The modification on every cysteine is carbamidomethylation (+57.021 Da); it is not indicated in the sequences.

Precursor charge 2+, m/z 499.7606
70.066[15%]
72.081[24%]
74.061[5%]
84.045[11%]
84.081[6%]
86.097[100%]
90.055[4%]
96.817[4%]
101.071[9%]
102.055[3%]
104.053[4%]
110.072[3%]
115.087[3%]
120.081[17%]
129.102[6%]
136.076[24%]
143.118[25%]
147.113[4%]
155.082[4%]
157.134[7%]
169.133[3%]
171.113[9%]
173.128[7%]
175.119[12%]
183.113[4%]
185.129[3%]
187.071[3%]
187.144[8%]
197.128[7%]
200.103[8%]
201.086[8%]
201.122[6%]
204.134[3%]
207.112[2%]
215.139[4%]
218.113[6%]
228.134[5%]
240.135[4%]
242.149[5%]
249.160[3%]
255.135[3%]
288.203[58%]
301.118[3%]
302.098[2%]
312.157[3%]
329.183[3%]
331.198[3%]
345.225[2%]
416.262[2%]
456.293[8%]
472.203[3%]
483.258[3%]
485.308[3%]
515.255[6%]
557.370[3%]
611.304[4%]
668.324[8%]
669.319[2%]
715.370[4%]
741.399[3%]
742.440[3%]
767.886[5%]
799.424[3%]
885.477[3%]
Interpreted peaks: 90.06 (y1), 218.11 (y2), 331.20 (y3), 171.11 (b2), 228.13 (b3), 472.20 (b5), 668.32 (b7), 200.10 (y2-H2O), 201.09 (y2-NH3), 143.12 (a2), 169.13 (int. PV-CO), 187.07 (int. GE), 197.13 (int. PV), 242.15 (int. LQ), 302.10 (int. GED), 312.16 (int. DPV), 70.07 (immonium P), 72.08 (immonium V), 84.05 (immonium E-H2O), 86.10 (immonium L/I), 101.07 (immonium Q), 102.06 (immonium E)
Peptide call: GIGEDPVLQA
Confidence in the match: likely, 80%

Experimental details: Sample details: organism: Synechococcus; treatment: cyanophage infection. Peptides were generated by digestion with trypsin. Recorded with HCD fragmentation (instrument: Q Exactive).